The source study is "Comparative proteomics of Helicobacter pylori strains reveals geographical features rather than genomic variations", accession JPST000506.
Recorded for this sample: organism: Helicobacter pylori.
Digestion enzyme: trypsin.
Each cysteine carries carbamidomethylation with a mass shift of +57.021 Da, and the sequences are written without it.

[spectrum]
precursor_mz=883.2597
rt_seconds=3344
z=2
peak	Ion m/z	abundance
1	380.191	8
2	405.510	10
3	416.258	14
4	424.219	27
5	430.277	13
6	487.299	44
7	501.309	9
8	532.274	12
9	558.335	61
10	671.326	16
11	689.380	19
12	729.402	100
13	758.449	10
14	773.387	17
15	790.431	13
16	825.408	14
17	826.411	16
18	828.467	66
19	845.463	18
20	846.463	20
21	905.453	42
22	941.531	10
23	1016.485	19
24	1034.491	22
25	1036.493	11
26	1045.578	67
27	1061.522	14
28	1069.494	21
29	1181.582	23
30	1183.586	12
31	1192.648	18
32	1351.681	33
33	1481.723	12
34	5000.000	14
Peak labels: nothing assigned
Best hit: no reliable match
Measured neutral mass: 1764.505 Da